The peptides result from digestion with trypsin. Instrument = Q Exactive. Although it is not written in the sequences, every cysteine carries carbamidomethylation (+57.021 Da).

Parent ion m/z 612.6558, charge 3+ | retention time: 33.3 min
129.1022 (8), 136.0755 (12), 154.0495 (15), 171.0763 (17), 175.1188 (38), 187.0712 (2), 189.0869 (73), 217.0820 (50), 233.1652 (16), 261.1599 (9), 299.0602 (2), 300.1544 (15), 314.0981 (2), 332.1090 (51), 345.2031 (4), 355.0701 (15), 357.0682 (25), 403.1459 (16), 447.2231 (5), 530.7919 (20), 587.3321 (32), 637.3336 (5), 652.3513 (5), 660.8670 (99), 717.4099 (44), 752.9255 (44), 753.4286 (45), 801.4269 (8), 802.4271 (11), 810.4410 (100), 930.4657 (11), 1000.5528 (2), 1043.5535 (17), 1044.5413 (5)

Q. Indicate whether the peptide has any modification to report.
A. No.

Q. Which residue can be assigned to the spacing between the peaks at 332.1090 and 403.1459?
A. The gap equals 71.0369 and corresponds to alanine (A), which has a residue mass of 71.0371.

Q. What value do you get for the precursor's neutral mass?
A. A neutral mass of 1834.946 Da follows from (m/z − 1.00728) × 3.

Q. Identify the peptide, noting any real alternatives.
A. SEDALFILEETRKER 0.99

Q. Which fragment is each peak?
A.
y1 175.1188
y5^2 345.2031
y8^2 530.7919
y9^2 587.3321
y10^2 660.8670
y11^2 717.4099
y12^2 752.9255
y13^2 810.4410
b2 217.0820
b3 332.1090
b4 403.1459
y6-NH3 801.4269
y7-NH3 930.4657
y8-NH3 1043.5535
y10-NH3^2 652.3513
b3-H2O 314.0981
a2 189.0869
DA internal 187.0712
LF-CO internal 233.1652
LF internal 261.1599
DAL internal 300.1544
DALF internal 447.2231
y12^2 M+1 753.4286

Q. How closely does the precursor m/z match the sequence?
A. Theoretical m/z = 612.6548, thus error = +1.7 ppm.

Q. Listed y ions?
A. y1, y5, y8, y9, y10, y11, y12 and y13.

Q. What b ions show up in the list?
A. b2, b3 and b4.